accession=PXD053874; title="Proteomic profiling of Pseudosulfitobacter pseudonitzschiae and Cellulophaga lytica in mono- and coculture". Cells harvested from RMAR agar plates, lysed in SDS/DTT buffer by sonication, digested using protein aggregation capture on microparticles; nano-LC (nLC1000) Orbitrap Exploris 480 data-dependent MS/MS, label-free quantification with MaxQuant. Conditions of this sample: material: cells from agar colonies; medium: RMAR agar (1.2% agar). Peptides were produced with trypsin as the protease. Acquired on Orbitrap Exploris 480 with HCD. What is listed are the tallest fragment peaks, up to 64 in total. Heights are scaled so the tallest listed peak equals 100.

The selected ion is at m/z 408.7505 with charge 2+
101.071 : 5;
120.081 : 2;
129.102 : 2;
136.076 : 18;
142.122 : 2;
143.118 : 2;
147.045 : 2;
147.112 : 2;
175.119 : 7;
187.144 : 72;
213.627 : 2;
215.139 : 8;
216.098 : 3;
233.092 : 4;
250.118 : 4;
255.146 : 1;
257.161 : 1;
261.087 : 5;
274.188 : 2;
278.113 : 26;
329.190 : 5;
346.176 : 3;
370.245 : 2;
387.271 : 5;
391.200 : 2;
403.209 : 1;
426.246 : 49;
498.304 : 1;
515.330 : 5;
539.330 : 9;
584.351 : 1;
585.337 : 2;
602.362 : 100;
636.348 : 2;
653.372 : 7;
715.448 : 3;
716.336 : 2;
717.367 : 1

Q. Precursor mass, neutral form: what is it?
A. It is 815.486 Da, since (m/z − 1.00728) × 2 gives that value.

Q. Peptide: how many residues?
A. 7 amino acid residues.

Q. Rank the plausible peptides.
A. TISQLVR
Match confidence: high

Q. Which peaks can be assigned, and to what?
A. 175.119 y1 +R, 274.188 y2 +V, 387.271 y3 +L, 515.330 y4 +Q, 602.362 y5 +S, 715.448 y6 +I, 215.139 b2 +TI, 257.161 y2-17, 370.245 y3-17, 498.304 y4-17, 584.351 y5-18, 585.337 y5-17, 187.144 a2, 216.098 int(SQ), 101.071 immonium Q

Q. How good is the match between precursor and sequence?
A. Theory gives m/z 408.7505; the error is then -0.1 ppm.

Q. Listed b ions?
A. b2.

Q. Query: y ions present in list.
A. y1, y2, y3, y4, y5 and y6.